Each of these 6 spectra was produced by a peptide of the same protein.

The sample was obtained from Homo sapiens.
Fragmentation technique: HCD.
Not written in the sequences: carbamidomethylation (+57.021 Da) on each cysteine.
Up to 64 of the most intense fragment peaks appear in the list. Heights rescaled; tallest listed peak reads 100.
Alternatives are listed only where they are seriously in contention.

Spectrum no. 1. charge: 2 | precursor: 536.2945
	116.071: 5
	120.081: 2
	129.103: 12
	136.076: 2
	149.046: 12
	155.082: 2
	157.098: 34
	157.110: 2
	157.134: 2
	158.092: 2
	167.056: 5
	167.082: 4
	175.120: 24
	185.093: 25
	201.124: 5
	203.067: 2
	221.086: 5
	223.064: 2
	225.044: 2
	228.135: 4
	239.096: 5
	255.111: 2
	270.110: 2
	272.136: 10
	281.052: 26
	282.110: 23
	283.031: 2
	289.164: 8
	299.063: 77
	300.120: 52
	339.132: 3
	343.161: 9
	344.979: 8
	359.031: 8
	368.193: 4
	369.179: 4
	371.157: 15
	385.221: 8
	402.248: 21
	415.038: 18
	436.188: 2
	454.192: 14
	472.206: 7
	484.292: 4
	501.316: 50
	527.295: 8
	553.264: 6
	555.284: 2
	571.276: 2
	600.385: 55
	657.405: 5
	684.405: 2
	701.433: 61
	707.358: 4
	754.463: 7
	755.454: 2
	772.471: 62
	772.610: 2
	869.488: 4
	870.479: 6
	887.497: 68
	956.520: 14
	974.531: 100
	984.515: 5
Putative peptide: PSDATVVLNR (prob. 0.99)
Peak identities: 157.098 -> a2+; 157.110 -> y1-H2O+; 158.092 -> y1-NH3+; 167.082 -> b2-H2O+; 175.120 -> y1+; 185.093 -> b2+; 201.124 -> internal TV; 203.067 -> internal SD; 228.135 -> internal LN; 272.136 -> y2-NH3+; 282.110 -> b3-H2O+; 289.164 -> y2+; 300.120 -> b3+; 343.161 -> a4+; 371.157 -> b4+; 385.221 -> y3-NH3+; 402.248 -> y3+; 454.192 -> b5-H2O+; 472.206 -> b5+; 484.292 -> y4-NH3+; 501.316 -> y4+; 527.295 -> parent-H2O++; 553.264 -> b6-H2O+; 571.276 -> b6+; 600.385 -> y5+; 684.405 -> y6-NH3+; 701.433 -> y6+; 754.463 -> y7-H2O+; 772.471 -> y7+; 869.488 -> y8-H2O+; 870.479 -> y8-NH3+; 887.497 -> y8+; 956.520 -> y9-H2O+; 974.531 -> y9+

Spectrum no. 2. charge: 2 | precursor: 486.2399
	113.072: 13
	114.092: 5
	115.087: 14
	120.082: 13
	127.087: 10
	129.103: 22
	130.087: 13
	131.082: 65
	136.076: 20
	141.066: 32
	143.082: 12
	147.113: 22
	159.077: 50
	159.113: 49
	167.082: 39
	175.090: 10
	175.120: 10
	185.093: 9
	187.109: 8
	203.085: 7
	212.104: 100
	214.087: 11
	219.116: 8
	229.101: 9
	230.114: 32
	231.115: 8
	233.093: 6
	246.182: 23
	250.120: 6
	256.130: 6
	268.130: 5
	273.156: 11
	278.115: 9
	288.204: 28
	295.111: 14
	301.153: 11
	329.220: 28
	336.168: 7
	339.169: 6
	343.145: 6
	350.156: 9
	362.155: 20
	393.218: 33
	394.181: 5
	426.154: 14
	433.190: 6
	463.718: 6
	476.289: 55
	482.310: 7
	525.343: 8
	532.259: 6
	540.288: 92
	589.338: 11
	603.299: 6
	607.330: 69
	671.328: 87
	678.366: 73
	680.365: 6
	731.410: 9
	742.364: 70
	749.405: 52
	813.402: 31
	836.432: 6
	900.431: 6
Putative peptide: ASAAMFM(ox)VK (prob. 0.99)
Peak identities: 115.087 -> internal AA-CO; 120.082 -> imm F; 129.103 -> y1-H2O+; 130.087 -> y1-NH3+; 131.082 -> a2+; 141.066 -> b2-H2O+; 143.082 -> internal AA; 147.113 -> y1+; 159.077 -> b2+; 175.090 -> internal AM-CO; 203.085 -> internal AM; 212.104 -> b3-H2O+; 230.114 -> b3+; 246.182 -> y2+; 273.156 -> a4+; 295.111 -> internal FM(ox); 301.153 -> b4+; 329.220 -> y3-CH4SO+; 336.168 -> y5++; 350.156 -> internal AMF; 393.218 -> y3+; 394.181 -> internal FM(ox)V; 426.154 -> internal MFM(ox); 476.289 -> y4-CH4SO+; 540.288 -> y4+; 607.330 -> y5-CH4SO+; 671.328 -> y5+; 678.366 -> y6-CH4SO+; 742.364 -> y6+; 749.405 -> y7-CH4SO+; 813.402 -> y7+; 836.432 -> y8-CH4SO+; 900.431 -> y8+

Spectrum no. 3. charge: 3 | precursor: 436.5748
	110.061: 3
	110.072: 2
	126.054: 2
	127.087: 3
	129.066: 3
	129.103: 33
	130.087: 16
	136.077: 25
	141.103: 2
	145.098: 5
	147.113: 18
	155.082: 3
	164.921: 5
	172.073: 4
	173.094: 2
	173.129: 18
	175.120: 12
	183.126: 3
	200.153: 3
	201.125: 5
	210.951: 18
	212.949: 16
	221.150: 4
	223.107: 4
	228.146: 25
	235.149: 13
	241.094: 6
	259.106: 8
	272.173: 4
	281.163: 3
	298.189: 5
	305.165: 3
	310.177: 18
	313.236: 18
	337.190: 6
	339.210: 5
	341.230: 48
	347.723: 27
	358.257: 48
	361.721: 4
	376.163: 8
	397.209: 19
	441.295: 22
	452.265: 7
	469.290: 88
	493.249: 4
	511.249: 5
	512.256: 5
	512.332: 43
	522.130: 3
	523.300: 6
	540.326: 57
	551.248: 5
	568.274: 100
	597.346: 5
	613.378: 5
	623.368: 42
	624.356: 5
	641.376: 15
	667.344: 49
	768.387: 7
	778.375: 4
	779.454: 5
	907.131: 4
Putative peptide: RALQATVGNSYK (prob. 0.99)
Peak identities: 129.103 -> y1-H2O+; 130.087 -> y1-NH3+; 136.077 -> imm Y; 145.098 -> internal AT-CO; 147.113 -> y1+; 155.082 -> internal AT-H2O; 172.073 -> internal GN; 173.094 -> internal AT; 173.129 -> internal TV-CO; 200.153 -> a2+; 201.125 -> internal TV; 228.146 -> b2+; 235.149 -> b4++; 241.094 -> internal GNS-H2O; 259.106 -> internal GNS; 310.177 -> y2+; 313.236 -> a3+; 341.230 -> b3+; 361.721 -> b7-H2O++; 397.209 -> y3+; 441.295 -> a4+; 452.265 -> b4-NH3+; 469.290 -> b4+; 493.249 -> y4-H2O+; 511.249 -> y4+; 512.332 -> a5+; 523.300 -> b5-NH3+; 540.326 -> b5+; 551.248 -> y5-NH3+; 568.274 -> y5+; 613.378 -> a6+; 623.368 -> b6-H2O+; 624.356 -> b6-NH3+; 641.376 -> b6+; 667.344 -> y6+; 768.387 -> y7+; 779.454 -> b8-H2O+

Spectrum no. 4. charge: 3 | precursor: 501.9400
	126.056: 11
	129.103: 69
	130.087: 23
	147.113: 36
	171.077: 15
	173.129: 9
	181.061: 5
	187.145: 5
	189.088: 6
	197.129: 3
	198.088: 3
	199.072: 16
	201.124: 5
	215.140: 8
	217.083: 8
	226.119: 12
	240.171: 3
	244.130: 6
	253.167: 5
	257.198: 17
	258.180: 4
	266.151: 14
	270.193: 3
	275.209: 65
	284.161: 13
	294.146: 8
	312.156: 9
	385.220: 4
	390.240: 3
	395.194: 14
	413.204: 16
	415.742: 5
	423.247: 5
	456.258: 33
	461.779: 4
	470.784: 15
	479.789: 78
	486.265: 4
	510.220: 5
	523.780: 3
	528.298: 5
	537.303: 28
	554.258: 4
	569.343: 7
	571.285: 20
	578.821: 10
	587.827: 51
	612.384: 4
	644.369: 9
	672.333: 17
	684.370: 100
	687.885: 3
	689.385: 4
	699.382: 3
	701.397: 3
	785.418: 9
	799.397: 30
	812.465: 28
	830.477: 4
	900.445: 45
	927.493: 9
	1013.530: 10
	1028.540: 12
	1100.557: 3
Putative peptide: ESITDIRADIDKK (prob. 0.99)
Peak identities: 129.103 -> y1-H2O+; 130.087 -> y1-NH3+; 147.113 -> y1+; 189.088 -> a2+; 199.072 -> b2-H2O+; 217.083 -> b2+; 257.198 -> y2-H2O+; 258.180 -> y2-NH3+; 275.209 -> y2+; 312.156 -> b3-H2O+; 385.220 -> internal DIR; 390.240 -> y3+; 413.204 -> b4-H2O+; 423.247 -> y7++; 456.258 -> internal DIRA; 470.784 -> y8-H2O++; 479.789 -> y8++; 528.298 -> y9-H2O++; 537.303 -> y9++; 578.821 -> y10-H2O++; 587.827 -> y10++; 644.369 -> y11++; 687.885 -> y12++; 689.385 -> y6+

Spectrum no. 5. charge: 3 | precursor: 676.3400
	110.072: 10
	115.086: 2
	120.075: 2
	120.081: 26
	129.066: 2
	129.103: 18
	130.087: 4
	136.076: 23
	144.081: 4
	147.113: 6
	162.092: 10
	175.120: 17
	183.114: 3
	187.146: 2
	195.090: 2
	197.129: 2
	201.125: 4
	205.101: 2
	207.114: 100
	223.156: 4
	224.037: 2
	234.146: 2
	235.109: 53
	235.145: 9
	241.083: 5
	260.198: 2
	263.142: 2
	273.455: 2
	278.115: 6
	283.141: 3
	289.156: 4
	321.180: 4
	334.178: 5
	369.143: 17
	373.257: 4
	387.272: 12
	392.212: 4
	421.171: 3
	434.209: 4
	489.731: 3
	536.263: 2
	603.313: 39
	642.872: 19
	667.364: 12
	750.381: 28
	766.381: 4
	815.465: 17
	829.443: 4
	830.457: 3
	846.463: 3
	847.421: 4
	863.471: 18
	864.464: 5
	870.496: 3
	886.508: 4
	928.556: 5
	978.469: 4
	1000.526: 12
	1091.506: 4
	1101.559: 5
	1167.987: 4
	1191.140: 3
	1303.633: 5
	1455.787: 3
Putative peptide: SFVYNLSDTHLFPNASSK (prob. 0.90)
Peak identities: 110.072 -> imm H; 120.081 -> imm F; 129.103 -> y1-H2O+; 130.087 -> y1-NH3+; 136.076 -> imm Y; 147.113 -> y1+; 183.114 -> internal LS-H2O; 201.125 -> internal LS; 207.114 -> a2+; 234.146 -> y2+; 235.109 -> b2+; 235.145 -> internal VY-CO; 263.142 -> internal VY; 278.115 -> internal YN; 283.141 -> internal PNA; 321.180 -> y3+; 334.178 -> b3+; 392.212 -> y4+; 603.313 -> y6+; 750.381 -> y7+; 847.421 -> y15++; 863.471 -> y8+; 1000.526 -> y9+; 1101.559 -> y10+; 1303.633 -> y12+

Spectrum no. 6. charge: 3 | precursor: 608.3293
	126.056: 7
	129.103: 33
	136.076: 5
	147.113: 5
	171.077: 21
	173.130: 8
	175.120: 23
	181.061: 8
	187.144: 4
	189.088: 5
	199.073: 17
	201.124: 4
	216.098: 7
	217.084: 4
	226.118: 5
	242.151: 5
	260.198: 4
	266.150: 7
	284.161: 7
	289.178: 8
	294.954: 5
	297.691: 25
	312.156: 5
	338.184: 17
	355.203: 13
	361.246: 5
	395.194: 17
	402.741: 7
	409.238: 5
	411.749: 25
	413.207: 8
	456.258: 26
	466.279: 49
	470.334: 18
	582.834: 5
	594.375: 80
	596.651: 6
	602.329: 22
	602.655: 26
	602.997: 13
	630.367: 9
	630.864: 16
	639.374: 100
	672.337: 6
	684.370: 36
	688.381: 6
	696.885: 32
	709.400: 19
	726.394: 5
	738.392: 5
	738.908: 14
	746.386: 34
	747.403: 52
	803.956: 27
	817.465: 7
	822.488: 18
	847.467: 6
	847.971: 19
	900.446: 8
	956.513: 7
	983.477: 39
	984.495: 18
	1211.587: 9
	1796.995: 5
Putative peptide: ESITDIRADIDKKYR (prob. 0.99)
Peak identities: 136.076 -> imm Y; 173.130 -> internal SI-CO; 175.120 -> y1+; 189.088 -> a2+; 199.073 -> b2-H2O+; 201.124 -> internal SI; 217.084 -> b2+; 289.178 -> y4-NH3++; 297.691 -> y4++; 312.156 -> b3-H2O+; 338.184 -> y2+; 355.203 -> y5++; 402.741 -> y6-H2O++; 411.749 -> y6++; 413.207 -> b4-H2O+; 456.258 -> internal DIRA; 466.279 -> y3+; 582.834 -> y9++; 594.375 -> y4+; 602.329 -> parent-H2O+++; 602.655 -> parent-NH3+++; 630.367 -> y10-H2O++; 630.864 -> y10-NH3++; 639.374 -> y10++; 688.381 -> y11-NH3++; 696.885 -> y11++; 709.400 -> y5+; 738.908 -> y12-NH3++; 747.403 -> y12++; 803.956 -> y13++; 822.488 -> y6+; 847.467 -> y14++; 983.477 -> b9-H2O+; 1211.587 -> b11-H2O+

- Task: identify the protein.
  Lysosome-associated membrane glycoprotein 1 (LAMP1, P11279).

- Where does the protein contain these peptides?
  ASAAMFMVK (26-34), PSDATVVLNR (68-77), SFVYNLSDTHLFPNASSK (117-134), ESITDIRADIDKK (140-152), ESITDIRADIDKKYR (140-154), RALQATVGNSYK (326-337).

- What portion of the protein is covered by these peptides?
  64 of 417 residues (15%).